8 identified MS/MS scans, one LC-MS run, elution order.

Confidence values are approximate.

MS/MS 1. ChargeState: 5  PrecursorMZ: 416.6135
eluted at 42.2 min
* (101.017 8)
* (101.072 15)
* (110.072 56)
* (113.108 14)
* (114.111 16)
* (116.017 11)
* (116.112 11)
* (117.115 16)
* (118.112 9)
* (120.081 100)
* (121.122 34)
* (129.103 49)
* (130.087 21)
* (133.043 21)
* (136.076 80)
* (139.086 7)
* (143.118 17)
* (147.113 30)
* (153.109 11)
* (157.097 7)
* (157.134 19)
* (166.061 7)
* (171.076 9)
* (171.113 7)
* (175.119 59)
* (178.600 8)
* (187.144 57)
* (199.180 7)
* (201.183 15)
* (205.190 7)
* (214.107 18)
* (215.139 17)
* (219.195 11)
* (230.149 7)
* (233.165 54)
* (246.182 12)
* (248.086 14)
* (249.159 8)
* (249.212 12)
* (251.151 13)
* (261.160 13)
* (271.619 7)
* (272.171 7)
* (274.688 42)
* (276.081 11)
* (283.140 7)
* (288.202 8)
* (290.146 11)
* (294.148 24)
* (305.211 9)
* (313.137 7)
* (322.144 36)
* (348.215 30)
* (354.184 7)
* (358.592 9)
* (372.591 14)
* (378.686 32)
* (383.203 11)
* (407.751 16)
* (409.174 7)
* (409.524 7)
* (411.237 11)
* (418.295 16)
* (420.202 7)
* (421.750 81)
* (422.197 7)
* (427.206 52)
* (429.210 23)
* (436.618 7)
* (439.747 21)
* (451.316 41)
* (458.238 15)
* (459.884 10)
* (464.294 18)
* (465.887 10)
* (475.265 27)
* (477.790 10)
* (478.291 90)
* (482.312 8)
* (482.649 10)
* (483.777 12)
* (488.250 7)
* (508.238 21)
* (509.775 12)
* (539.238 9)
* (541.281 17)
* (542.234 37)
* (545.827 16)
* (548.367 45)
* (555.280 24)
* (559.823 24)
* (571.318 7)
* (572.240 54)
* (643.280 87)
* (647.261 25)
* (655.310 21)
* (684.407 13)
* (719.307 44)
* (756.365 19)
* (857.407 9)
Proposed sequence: KGNTGIIHGAC[Carbamidomethyl]LTLTDHDR
Probability: 99%
Other contenders: none
Elemental formula: C86H143N29O29S; Bonds covered: 14 of 18; Protein's organism: Homo sapiens; Order not fixed by the main ion series: K1-G5
Peaks accounted for: 175.12 (y1+) | 290.15 (y2+) | 427.21 (y3+) | 214.11 (y3++) | 542.23 (y4+) | 271.62 (y4++) | 643.28 (y5+) | 322.14 (y5++) | 756.37 (y6+) | 378.69 (y6++) | 857.41 (y7+) | 429.21 (y7++) | 420.20 (y11+++) | 465.89 (y12+++) | 541.28 (y14+++) | 458.24 (b5+) | 571.32 (b6+) | 684.41 (b7+) | 411.24 (b8++) | 439.75 (b9++) | 475.27 (b10++) | 555.28 (b11++) | 313.14 (y5-H2O++) | 283.14 (b3-NH3+) | 383.20 (b4-H2O+) | 272.17 (a3+) | 110.07 (immonium H) | 133.04 (immonium C(cam))

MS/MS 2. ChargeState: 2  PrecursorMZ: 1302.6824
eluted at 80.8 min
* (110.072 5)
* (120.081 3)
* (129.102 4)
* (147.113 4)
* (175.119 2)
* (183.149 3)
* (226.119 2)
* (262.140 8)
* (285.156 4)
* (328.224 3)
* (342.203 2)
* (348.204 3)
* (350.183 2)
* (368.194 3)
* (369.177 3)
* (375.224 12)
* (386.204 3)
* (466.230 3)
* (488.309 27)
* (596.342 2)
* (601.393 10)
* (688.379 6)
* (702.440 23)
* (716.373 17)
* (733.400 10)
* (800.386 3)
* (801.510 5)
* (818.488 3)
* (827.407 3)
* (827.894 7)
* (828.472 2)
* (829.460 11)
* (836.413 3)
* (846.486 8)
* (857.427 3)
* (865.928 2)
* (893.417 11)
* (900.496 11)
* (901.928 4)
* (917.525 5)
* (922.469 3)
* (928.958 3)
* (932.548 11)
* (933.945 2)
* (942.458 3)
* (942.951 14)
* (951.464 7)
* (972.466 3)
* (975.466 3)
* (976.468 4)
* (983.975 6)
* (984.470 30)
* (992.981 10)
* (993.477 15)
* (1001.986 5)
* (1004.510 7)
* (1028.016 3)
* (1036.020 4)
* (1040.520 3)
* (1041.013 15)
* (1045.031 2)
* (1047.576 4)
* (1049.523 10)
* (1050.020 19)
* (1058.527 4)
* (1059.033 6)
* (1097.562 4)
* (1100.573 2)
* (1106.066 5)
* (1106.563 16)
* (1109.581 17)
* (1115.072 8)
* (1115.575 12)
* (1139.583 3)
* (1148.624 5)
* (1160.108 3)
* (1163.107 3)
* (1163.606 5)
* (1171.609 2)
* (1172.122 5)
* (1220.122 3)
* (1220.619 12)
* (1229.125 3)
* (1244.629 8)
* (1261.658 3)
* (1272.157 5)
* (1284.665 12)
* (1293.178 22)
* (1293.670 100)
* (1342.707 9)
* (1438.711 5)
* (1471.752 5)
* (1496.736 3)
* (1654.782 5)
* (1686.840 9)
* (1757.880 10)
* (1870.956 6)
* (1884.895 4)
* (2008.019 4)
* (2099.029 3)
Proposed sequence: QGVTPLHLASQEGHTDMVTLLLDK picked at isotope +1
Probability: 90%
Other contenders: none
Elemental formula: C113H187N31O37S; Bonds covered: 18 of 23; Protein's organism: Homo sapiens; Order not fixed by the main ion series: Q1-V3, P5-L6, S10-Q11, G13-H14
Peaks accounted for: 147.11 (y1+) | 262.14 (y2+) | 375.22 (y3+) | 488.31 (y4+) | 601.39 (y5+) | 702.44 (y6+) | 801.51 (y7+) | 932.55 (y8+) | 1047.58 (y9+) | 1148.62 (y10+) | 1342.71 (y12+) | 1471.75 (y13+) | 1686.84 (y15+) | 1757.88 (y16+) | 1870.96 (y17+) | 2008.02 (y18+) | 1004.51 (y18++) | 1109.58 (y20++) | 1160.11 (y21++) | 285.16 (b3+) | 386.20 (b4+) | 596.34 (b6+) | 733.40 (b7+) | 846.49 (b8+) | 917.53 (b9+) | 1261.66 (b12+) | 836.41 (b16++) | 901.93 (b17++) | 951.46 (b18++) | 1001.99 (b19++) | 1058.53 (b20++) | 1115.07 (b21++) | 1171.61 (b22++) | 1229.13 (b23++) | 129.10 (y1-H2O+) | 1100.57 (y20-H2O++) | 368.19 (b4-H2O+) | 369.18 (b4-NH3+) | 466.23 (b5-NH3+) | 716.37 (b7-NH3+) | 828.47 (b8-H2O+) | 829.46 (b8-NH3+) | 900.50 (b9-NH3+) | 1244.63 (b12-NH3+) | 1438.71 (b14-NH3+) | 1654.78 (b16-NH3+) | 827.41 (b16-H2O++) | 827.89 (b16-NH3++) | 893.42 (b17-NH3++) | 1884.90 (b18-NH3+) | 942.46 (b18-H2O++) | 942.95 (b18-NH3++) | 992.98 (b19-H2O++) | 993.48 (b19-NH3++) | 2099.03 (b20-NH3+) | 1049.52 (b20-H2O++) | 1050.02 (b20-NH3++) | 1106.07 (b21-H2O++) | 1106.56 (b21-NH3++) | 1163.11 (b22-NH3++) | 1220.12 (b23-H2O++) | 1220.62 (b23-NH3++) | 818.49 (a8+) | 1293.18 (parent-H2O++) | 1293.67 (parent-NH3++) | 328.22 (int(TLL)) | 342.20 (int(LLD)) | 348.20 (int(PLH)) | 110.07 (immonium H) | 1059.03 (b20++ M+1) | 1115.58 (b21++ M+1) | 1163.61 (b22-NH3++ M+1)

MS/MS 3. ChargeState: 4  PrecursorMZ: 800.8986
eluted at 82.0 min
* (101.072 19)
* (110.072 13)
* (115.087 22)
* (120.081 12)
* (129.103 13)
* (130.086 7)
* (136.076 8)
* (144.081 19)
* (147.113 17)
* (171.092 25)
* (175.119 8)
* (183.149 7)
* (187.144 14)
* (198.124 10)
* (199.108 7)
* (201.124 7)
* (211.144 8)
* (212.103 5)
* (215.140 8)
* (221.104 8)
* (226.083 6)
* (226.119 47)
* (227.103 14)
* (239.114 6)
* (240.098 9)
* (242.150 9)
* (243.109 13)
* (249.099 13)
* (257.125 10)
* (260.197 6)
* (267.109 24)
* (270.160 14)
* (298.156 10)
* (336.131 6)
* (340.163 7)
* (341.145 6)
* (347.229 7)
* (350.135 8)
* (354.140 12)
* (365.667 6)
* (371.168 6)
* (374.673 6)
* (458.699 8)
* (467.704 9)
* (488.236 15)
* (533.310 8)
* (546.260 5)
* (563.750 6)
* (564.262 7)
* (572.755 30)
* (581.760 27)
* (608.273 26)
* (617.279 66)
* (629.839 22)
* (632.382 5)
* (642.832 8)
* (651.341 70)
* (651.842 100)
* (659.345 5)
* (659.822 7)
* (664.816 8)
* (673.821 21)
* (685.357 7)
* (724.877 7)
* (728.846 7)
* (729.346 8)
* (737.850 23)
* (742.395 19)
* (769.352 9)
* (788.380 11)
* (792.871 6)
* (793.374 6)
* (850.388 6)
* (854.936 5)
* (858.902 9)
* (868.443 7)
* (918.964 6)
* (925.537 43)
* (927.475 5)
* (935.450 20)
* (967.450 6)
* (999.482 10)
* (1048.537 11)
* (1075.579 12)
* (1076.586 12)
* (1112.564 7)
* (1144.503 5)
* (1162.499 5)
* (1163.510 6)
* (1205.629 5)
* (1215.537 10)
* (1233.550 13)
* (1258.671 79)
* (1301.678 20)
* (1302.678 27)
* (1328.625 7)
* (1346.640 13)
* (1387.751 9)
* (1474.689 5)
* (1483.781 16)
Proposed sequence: EHSSLGHADLDALQQNPQPLIFHMEMLK picked at isotope +1
Probability: 90%
Other contenders: none
Elemental formula: C140H219N39O43S2; Bonds covered: 15 of 27; Protein's organism: Homo sapiens; Order not fixed by the main ion series: E1-H2, S4-H7, A8-D9, L10-D11, Q15-N16, P17-Q18, P19-L20, H23-M26
Peaks accounted for: 147.11 (y1+) | 260.20 (y2+) | 788.38 (y6+) | 935.45 (y7+) | 1048.54 (y8+) | 1258.67 (y10+) | 629.84 (y10++) | 1483.78 (y12+) | 742.40 (y12++) | 927.48 (y15++) | 267.11 (b2+) | 354.14 (b3+) | 374.67 (b7++) | 467.70 (b9++) | 581.76 (b11++) | 1233.55 (b12+) | 617.28 (b12++) | 1346.64 (b13+) | 673.82 (b13++) | 1474.69 (b14+) | 737.85 (b14++) | 858.90 (b16++) | 129.10 (y1-H2O+) | 130.09 (y1-NH3+) | 685.36 (y11-NH3++) | 854.94 (y14-NH3++) | 918.96 (y15-NH3++) | 249.10 (b2-H2O+) | 336.13 (b3-H2O+) | 365.67 (b7-H2O++) | 458.70 (b9-H2O++) | 1144.50 (b11-H2O+) | 572.76 (b11-H2O++) | 1215.54 (b12-H2O+) | 608.27 (b12-H2O++) | 1328.63 (b13-H2O+) | 664.82 (b13-H2O++) | 728.85 (b14-H2O++) | 792.87 (b15-H2O++) | 793.37 (b15-NH3++) | 850.39 (b16-NH3++) | 239.11 (a2+) | 183.15 (int(PL-CO)) | 198.12 (int(PQ-CO)) | 201.12 (int(SL)) | 211.14 (int(PL)) | 212.10 (int(NP)) | 226.12 (int(PQ)) | 242.15 (int(LQ)) | 243.11 (int(QN)) | 257.13 (int(QQ)) | 340.16 (int(QNP)) | 371.17 (int(QQN)) | 101.07 (immonium Q) | 110.07 (immonium H) | 120.08 (immonium F) | 729.35 (b14-H2O++ M+1)

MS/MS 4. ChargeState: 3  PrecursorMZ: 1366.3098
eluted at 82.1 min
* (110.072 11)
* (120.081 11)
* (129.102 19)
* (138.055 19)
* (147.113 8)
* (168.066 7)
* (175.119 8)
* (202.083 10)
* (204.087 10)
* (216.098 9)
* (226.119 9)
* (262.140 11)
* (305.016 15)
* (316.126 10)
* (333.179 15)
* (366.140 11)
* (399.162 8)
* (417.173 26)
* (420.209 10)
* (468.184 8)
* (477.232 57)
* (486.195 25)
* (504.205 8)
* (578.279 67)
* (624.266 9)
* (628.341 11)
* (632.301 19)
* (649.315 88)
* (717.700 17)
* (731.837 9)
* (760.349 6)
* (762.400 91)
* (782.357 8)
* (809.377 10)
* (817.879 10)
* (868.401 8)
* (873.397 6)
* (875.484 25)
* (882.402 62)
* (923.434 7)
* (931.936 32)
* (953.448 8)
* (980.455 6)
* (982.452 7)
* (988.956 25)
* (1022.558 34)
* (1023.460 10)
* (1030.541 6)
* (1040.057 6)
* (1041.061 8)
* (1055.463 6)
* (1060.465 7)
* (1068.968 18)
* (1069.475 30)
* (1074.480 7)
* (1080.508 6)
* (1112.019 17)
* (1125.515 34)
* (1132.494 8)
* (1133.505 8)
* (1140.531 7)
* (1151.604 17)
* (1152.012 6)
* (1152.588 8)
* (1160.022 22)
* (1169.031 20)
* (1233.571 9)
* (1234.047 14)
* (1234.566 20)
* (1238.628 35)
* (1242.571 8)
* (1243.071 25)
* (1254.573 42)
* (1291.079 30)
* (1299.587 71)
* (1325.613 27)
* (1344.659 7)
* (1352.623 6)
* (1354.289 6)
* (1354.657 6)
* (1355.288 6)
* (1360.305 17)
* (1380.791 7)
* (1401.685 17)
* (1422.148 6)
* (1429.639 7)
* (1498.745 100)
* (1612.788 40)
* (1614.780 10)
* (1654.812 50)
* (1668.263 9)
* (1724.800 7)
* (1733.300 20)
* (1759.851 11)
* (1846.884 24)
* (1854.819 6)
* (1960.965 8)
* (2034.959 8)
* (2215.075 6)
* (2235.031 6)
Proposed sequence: SNNTSKPSHSVDAHTAEVNC[Carbamidomethyl]LSFNPYSEFILATGSADK picked at isotope +1
Probability: 90%
Other contenders: none
Elemental formula: C175H267N49O63S; Bonds covered: 32 of 37; Protein's organism: Homo sapiens; Order not fixed by the main ion series: S1-N2, P7-H9, S10-D12
Peaks accounted for: 147.11 (y1+) | 262.14 (y2+) | 333.18 (y3+) | 420.21 (y4+) | 477.23 (y5+) | 578.28 (y6+) | 649.32 (y7+) | 762.40 (y8+) | 875.48 (y9+) | 1022.56 (y10+) | 1151.60 (y11+) | 1238.63 (y12+) | 1401.69 (y13+) | 1498.75 (y14+) | 1612.79 (y15+) | 1759.85 (y16+) | 1846.88 (y17+) | 202.08 (b2+) | 316.13 (b3+) | 417.17 (b4+) | 504.21 (b5+) | 632.30 (b6+) | 953.45 (b9+) | 1254.57 (b12+) | 1325.61 (b13+) | 731.84 (b14++) | 782.36 (b15++) | 817.88 (b16++) | 882.40 (b17++) | 931.94 (b18++) | 988.96 (b19++) | 1068.97 (b20++) | 1125.52 (b21++) | 1169.03 (b22++) | 1242.57 (b23++) | 1299.59 (b24++) | 1429.64 (b26++) | 129.10 (y1-H2O+) | 399.16 (b4-H2O+) | 486.20 (b5-H2O+) | 1023.46 (b10-NH3+) | 873.40 (b17-H2O++) | 1060.47 (b20-NH3++) | 1160.02 (b22-H2O++) | 1233.57 (b23-H2O++) | 1234.05 (b23-NH3++) | 1291.08 (b24-NH3++) | 1360.31 (parent-NH3+++) | 216.10 (int(NT)) | 624.27 (int(PYSEF)) | 110.07 (immonium H) | 120.08 (immonium F) | 1069.48 (b20++ M+1) | 1243.07 (b23++ M+1)

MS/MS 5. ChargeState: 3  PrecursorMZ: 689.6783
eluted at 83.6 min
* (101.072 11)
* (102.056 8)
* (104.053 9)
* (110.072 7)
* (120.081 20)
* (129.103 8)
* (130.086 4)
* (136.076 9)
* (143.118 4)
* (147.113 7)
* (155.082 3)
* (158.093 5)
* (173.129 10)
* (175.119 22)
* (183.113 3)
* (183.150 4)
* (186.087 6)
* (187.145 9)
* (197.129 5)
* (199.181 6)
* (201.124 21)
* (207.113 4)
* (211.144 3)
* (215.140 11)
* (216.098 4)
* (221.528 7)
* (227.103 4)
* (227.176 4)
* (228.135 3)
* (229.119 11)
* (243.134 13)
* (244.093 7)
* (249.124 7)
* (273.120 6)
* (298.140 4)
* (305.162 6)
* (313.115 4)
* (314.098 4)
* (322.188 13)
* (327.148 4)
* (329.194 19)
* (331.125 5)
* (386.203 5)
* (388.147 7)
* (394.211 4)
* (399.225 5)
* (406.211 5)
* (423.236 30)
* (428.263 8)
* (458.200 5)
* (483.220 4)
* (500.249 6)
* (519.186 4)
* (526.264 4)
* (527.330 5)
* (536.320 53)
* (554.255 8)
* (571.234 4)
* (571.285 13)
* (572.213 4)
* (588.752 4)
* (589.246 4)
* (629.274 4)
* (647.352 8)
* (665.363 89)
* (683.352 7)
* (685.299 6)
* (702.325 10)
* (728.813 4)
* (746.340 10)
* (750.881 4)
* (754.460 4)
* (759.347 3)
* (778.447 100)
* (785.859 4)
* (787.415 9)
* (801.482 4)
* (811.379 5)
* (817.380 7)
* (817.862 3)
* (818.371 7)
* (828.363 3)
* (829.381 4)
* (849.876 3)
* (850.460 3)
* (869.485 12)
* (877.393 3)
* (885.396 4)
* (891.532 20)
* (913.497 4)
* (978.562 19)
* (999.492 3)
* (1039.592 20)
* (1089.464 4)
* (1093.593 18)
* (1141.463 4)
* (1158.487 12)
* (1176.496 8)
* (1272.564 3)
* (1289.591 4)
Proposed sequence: LSGQNAMGSQDSLLEITFR
Probability: 99%
Other contenders: none
Elemental formula: C87H143N25O31S; Bonds covered: 15 of 18; Protein's organism: Homo sapiens; Order not fixed by the main ion series: L1-S2, G3-Q4, S9-Q10
Peaks accounted for: 175.12 (y1+) | 322.19 (y2+) | 423.24 (y3+) | 536.32 (y4+) | 665.36 (y5+) | 778.45 (y6+) | 891.53 (y7+) | 978.56 (y8+) | 1093.59 (y9+) | 683.35 (y12++) | 201.12 (b2+) | 386.20 (b4+) | 500.25 (b5+) | 571.29 (b6+) | 702.33 (b7+) | 759.35 (b8+) | 1089.46 (b11+) | 1176.50 (b12+) | 1289.59 (b13+) | 158.09 (y1-NH3+) | 305.16 (y2-NH3+) | 406.21 (y3-NH3+) | 647.35 (y5-H2O+) | 183.11 (b2-H2O+) | 483.22 (b5-NH3+) | 554.26 (b6-NH3+) | 685.30 (b7-NH3+) | 828.36 (b9-H2O+) | 1158.49 (b12-H2O+) | 1272.56 (b13-NH3+) | 173.13 (a2+) | 186.09 (int(GQ)) | 187.15 (int(IT-CO)) | 197.13 (int(IT-H2O)) | 199.18 (int(LL-CO)) | 215.14 (int(IT)) | 216.10 (int(SQ)) | 227.18 (int(LL)) | 243.13 (int(LE)) | 244.09 (int(QD)) | 249.12 (int(TF)) | 273.12 (int(SGQ)) | 313.12 (int(SQD-H2O)) | 331.13 (int(SQD)) | 388.15 (int(GSQD)) | 101.07 (immonium Q) | 102.06 (immonium E) | 104.05 (immonium M) | 120.08 (immonium F)

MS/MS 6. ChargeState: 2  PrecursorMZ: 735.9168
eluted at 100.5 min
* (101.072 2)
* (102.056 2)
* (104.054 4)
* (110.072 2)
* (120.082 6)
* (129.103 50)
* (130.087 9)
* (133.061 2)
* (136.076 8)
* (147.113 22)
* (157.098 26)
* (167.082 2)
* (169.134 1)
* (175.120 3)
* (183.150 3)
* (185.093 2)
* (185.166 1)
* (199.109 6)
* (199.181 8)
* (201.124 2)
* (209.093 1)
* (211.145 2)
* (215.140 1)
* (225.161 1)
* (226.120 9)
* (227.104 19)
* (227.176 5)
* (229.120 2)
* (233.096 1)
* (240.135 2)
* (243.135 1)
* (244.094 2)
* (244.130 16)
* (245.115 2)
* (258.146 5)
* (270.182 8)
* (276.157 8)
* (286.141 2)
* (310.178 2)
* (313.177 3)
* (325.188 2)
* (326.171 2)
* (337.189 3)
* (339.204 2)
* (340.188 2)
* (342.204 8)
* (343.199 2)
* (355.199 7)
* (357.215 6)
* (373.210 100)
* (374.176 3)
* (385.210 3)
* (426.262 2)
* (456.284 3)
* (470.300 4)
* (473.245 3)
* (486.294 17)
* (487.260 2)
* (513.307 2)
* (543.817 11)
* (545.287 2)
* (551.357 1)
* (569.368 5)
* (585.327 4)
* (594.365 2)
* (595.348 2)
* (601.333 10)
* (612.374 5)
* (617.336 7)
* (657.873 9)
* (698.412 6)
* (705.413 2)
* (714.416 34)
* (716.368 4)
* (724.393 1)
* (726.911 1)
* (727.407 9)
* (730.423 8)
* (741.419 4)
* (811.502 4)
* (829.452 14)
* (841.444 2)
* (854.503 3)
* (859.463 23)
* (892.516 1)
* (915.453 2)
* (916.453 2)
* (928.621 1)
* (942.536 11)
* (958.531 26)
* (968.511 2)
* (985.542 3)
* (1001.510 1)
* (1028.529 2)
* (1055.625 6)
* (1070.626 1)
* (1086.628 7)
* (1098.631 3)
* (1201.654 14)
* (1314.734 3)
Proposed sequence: [Carbamyl]-LLDKVELMLPEK
Probability: 99%
Other contenders: none
Elemental formula: C66H115N15O20S; Bonds covered: 11 of 11; Protein's organism: Homo sapiens; Order not fixed by the main ion series: none
Peaks accounted for: 147.11 (y1+) | 276.16 (y2+) | 373.21 (y3+) | 486.29 (y4+) | 617.34 (y5+) | 730.42 (y6+) | 859.46 (y7+) | 958.53 (y8+) | 1086.63 (y9+) | 543.82 (y9++) | 1201.65 (y10+) | 601.33 (y10++) | 1314.73 (y11+) | 657.87 (y11++) | 157.10 (b1+) | 270.18 (b2+) | 385.21 (b3+) | 513.31 (b4+) | 612.37 (b5+) | 741.42 (b6+) | 854.50 (b7+) | 985.54 (b8+) | 1098.63 (b9+) | 130.09 (y1-NH3+) | 258.15 (y2-H2O+) | 355.20 (y3-H2O+) | 594.37 (b5-H2O+) | 595.35 (b5-NH3+) | 724.39 (b6-NH3+) | 968.51 (b8-NH3+) | 129.10 (a1+) | 357.22 (a3+) | 1070.63 (a9+) | 726.91 (parent-H2O++) | 727.41 (parent-NH3++) | 183.15 (int(LP-CO)) | 199.11 (int(PE-CO)) | 201.12 (int(LD-CO)) | 209.09 (int(PE-H2O)) | 211.15 (int(LP)) | 215.14 (int(EL-CO)) | 227.10 (int(PE)) | 229.12 (int(LD)) | 243.14 (int(EL)) | 244.13 (int(DK)) | 340.19 (int(LPE)) | 342.20 (int(VEL)) | 343.20 (int(DKV)) | 374.18 (int(ELM)) | 456.28 (int(LDKV)) | 470.30 (int(KVEL)) | 473.25 (int(VELM)) | 487.26 (int(ELML)) | 102.06 (immonium E) | 104.05 (immonium M)

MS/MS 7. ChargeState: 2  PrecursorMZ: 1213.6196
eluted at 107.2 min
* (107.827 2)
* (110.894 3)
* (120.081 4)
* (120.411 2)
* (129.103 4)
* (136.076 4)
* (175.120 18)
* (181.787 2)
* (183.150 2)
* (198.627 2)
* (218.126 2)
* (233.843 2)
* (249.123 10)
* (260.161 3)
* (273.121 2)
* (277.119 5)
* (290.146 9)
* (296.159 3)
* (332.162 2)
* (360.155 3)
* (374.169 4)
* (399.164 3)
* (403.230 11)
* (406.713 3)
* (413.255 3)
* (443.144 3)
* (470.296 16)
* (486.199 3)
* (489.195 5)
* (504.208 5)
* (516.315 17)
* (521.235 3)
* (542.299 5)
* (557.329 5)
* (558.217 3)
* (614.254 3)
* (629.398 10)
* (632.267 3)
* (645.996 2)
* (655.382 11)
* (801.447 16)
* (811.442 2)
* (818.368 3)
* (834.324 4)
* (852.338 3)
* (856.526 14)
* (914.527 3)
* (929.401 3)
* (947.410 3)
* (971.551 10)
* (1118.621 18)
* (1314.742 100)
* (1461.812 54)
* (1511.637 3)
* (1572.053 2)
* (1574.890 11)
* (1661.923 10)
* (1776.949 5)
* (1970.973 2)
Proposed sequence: EFTGSQN[Deamidated]SIFPVFDNLLLLDR
Probability: 99%
Other contenders: none
Elemental formula: C111H168N26O35; Bonds covered: 14 of 20; Protein's organism: Homo sapiens; Order not fixed by the main ion series: E1-F2, T3-Q6, P11-V12, N15-L16
Peaks accounted for: 175.12 (y1+) | 290.15 (y2+) | 403.23 (y3+) | 516.32 (y4+) | 629.40 (y5+) | 856.53 (y7+) | 971.55 (y8+) | 1118.62 (y9+) | 1314.74 (y11+) | 1461.81 (y12+) | 1574.89 (y13+) | 1661.92 (y14+) | 1776.95 (y15+) | 277.12 (b2+) | 852.34 (b8+) | 273.12 (y2-NH3+) | 360.16 (b3-H2O+) | 504.21 (b5-H2O+) | 632.27 (b6-H2O+) | 834.32 (b8-H2O+) | 947.41 (b9-H2O+) | 249.12 (a2+) | 374.17 (int(TGSQ)) | 120.08 (immonium F)

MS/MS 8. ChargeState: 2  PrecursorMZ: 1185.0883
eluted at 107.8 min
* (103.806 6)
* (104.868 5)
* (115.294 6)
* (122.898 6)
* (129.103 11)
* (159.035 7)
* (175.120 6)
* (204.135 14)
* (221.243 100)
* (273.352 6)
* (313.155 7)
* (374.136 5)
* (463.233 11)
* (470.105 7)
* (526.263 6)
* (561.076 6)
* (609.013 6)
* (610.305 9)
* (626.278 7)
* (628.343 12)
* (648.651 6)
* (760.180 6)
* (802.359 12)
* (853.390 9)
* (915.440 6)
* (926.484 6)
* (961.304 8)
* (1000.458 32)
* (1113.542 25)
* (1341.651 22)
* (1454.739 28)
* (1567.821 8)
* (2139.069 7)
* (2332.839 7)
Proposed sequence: LTGGGGTEEILDIIFQDFC[Carbamidomethyl]VGK
Probability: 90%
Other contenders: none
Elemental formula: C105H165N25O35S; Bonds covered: 9 of 21; Protein's organism: Homo sapiens; Order not fixed by the main ion series: L1-E9, D12-I13, Q16-D17, C19-V20, G21-K22
Peaks accounted for: 204.14 (y2+) | 463.23 (y4+) | 610.31 (y5+) | 853.39 (y7+) | 1000.46 (y8+) | 1113.54 (y9+) | 1341.65 (y11+) | 1454.74 (y12+) | 1567.82 (y13+) | 802.36 (b9+) | 915.44 (b10+) | 129.10 (y1-H2O+) | 526.26 (b7-H2O+)

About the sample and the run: Origin (species): Homo sapiens. Sample conditions: material: kidney tissue; method: LC-MS/MS, Q Exactive HF. Cleavage enzyme: trypsin. Method used for fragmentation: HCD.